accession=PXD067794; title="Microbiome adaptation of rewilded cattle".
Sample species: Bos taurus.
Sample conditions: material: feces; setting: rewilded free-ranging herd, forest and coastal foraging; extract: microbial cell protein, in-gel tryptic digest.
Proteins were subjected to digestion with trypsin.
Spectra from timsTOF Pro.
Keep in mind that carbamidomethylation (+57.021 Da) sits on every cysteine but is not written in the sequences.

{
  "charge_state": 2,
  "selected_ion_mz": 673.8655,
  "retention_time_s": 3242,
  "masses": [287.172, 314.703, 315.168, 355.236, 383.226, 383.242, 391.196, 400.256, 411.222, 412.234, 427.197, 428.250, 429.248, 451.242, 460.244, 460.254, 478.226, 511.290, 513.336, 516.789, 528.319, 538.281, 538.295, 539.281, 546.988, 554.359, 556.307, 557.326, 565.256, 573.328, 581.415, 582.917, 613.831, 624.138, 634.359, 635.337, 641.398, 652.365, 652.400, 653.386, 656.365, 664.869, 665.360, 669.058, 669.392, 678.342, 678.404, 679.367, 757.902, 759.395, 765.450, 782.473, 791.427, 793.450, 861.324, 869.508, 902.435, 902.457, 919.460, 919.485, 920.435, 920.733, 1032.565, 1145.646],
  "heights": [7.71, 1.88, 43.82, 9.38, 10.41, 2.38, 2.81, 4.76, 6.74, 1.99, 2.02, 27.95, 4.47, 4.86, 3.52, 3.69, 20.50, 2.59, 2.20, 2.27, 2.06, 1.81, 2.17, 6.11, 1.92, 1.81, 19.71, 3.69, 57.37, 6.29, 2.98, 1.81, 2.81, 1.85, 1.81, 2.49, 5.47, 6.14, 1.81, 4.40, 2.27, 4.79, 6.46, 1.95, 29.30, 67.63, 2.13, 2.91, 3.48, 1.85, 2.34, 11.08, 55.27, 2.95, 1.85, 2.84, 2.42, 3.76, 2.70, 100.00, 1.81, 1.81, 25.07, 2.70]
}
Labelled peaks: 391.196 y3+, 478.226 y4+, 565.256 y5+, 678.342 y6+, 791.427 y7+, 919.485 y8+, 460.244 y8++, 1032.565 y9+, 516.789 y9++, 1145.646 y10+, 573.328 y10++, 315.168 b3+, 428.250 b4+, 556.307 b5+, 669.392 b6+, 782.473 b7+, 869.508 b8+, 902.457 y8-NH3+, 451.242 y8-H2O++, 411.222 b4-NH3+, 538.295 b5-H2O+, 539.281 b5-NH3+, 652.365 b6-NH3+, 765.450 b7-NH3+, 287.172 a3+, 400.256 a4+, 641.398 a6+, 664.869 precursor-H2O++, 665.360 precursor-NH3++, 355.236 int LIQ
Top candidate: SNLIQIISSSER
Confidence: 0.99
Lower-ranked matches: n/a
PTMs: none; Chemical formula: C56H99N17O21; Calculated monoisotopic mass: 1345.7201 Da; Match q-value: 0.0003; Organism: Bos taurus